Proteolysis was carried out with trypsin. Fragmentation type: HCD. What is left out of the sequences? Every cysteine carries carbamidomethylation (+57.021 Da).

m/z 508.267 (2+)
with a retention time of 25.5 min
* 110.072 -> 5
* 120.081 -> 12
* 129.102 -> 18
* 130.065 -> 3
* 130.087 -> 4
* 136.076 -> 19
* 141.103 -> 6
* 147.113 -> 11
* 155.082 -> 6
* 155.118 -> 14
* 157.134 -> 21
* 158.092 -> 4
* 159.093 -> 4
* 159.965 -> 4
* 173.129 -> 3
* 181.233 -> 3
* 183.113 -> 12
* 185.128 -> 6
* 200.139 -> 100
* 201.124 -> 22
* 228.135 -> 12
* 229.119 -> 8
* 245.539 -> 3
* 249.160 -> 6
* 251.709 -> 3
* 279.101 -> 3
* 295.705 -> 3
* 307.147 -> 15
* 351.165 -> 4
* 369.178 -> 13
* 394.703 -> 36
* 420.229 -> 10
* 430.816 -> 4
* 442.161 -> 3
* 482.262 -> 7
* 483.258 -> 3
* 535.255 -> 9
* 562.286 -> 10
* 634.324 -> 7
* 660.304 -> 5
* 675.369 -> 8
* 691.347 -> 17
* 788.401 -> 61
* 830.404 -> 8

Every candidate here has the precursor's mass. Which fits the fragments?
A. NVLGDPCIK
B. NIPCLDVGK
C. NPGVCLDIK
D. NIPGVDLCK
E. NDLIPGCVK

D
Ion types: b and y; matched: 2 for A, 5 for B, 1 for C, 9 for D and 1 for E.

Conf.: 0.99
Ions assigned: a(2) at 200.14; y(7) at 788.40; y(7)²⁺ at 394.70; int(DL-CO) at 201.12; y(1)-H2O at 129.10; y(6) at 691.35; y(2) at 307.15; int(PGVD) at 369.18; b(2) at 228.14; y(1) at 147.11; y(3) at 420.23; y(4) at 535.26; int(DL) at 229.12; y(5) at 634.32; int(PGVDL) at 482.26; int(PG) at 155.08; y(1)-NH3 at 130.09